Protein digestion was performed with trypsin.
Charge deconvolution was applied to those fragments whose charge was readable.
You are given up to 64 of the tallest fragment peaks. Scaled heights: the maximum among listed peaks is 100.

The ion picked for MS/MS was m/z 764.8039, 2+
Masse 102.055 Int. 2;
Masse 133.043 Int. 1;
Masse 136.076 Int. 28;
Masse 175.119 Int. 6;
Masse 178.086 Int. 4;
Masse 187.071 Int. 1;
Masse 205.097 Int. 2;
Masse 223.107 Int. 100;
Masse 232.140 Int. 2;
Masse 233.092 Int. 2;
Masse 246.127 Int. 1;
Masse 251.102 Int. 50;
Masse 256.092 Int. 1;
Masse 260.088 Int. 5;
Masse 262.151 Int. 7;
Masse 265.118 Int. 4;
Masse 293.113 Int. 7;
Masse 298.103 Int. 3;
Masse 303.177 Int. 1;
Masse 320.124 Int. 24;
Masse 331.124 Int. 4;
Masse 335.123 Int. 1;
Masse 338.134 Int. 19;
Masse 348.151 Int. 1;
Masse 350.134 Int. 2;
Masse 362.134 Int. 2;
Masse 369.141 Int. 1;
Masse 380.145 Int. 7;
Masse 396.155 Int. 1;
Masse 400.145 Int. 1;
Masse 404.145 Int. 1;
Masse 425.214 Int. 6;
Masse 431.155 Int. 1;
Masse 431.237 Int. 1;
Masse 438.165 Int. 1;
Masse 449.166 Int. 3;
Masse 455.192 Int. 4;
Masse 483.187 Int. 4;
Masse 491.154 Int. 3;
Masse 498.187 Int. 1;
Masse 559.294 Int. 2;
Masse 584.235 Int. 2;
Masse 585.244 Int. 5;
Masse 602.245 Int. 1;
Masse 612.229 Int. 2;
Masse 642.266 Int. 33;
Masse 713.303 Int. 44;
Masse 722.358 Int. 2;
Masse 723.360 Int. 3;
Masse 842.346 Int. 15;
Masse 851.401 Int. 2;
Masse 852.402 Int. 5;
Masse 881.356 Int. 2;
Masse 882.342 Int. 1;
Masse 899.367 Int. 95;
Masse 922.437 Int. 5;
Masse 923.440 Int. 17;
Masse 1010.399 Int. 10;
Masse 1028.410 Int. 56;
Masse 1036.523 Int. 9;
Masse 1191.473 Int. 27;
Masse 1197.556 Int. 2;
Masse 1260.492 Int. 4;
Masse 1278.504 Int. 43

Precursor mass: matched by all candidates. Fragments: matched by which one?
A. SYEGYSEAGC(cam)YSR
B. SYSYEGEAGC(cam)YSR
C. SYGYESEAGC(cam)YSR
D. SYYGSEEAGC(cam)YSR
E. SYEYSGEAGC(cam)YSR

B = SYSYEGEAGC(cam)YSR.

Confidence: confident
Fragment assignments:
175.119 → y1
262.151 → y2
425.214 → y3
585.244 → y4
642.266 → y5
713.303 → y6
842.346 → y7
899.367 → y8
1028.410 → y9
1191.473 → y10
1278.504 → y11
251.102 → b2
338.134 → b3
348.151 → y6-18^2
881.356 → y8-18
882.342 → y8-17
1010.399 → y9-18
1260.492 → y11-18
233.092 → b2-18
320.124 → b3-18
483.187 → b4-18
612.229 → b5-18
223.107 → a2
187.071 → internal EG
265.118 → internal YE-28
293.113 → internal YE
350.134 → internal YEG
362.134 → internal SYE-18
380.145 → internal SYE
102.055 → immonium E
133.043 → immonium C(cam)
136.076 → immonium Y